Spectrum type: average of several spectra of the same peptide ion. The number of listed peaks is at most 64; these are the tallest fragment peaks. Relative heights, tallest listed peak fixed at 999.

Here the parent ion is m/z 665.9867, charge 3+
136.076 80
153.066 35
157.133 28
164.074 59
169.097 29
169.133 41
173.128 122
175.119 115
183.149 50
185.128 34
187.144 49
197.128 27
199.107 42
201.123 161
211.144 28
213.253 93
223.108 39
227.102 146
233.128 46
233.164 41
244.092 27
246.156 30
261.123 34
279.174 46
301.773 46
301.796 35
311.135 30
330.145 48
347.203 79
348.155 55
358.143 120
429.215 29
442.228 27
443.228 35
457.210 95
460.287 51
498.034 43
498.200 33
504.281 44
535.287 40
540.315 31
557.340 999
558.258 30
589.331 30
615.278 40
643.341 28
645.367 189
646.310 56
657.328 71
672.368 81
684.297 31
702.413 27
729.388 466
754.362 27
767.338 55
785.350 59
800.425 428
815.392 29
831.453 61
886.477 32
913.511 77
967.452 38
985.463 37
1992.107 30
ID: LSPEMVSAS[+79.9663]TLAGDPITAR (prob. 0.70) or LSPEMVSAST[+79.9663]LAGDPITAR (prob. 0.20) or LSPEMVS[+79.9663]ASTLAGDPITAR (prob. 0.10)
Localization is not certain.
Taxon: Escherichia coli
Peak annotations, taking the likeliest candidate: int. LA-28 at 157.133 | a_2 at 173.128 | y_1 at 175.119 | int. PI-28 at 183.149 | int. LA at 185.128 | int. PE-28 at 199.107 | b_2 at 201.123 | int. PI at 211.144 | int. PE at 227.102 | int. AGD at 244.092 | y_2 at 246.156 | y_5(2+) at 279.174 | y_3 at 347.203 | int. PEM at 358.143 | int. PEMV at 457.210 | y_4 at 460.287 | y_5-17 at 540.315 | y_5 at 557.340 | b_5 at 558.258 | int. PEMVSA at 615.278 | b_6 at 657.328 | y_6 at 672.368 | y_7 at 729.388 | y_8 at 800.425 | b_8 at 815.392 | y_9 at 913.511 | b_10-98 at 985.463

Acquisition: Sample origin: Escherichia coli. Peptide fragmentation: HCD.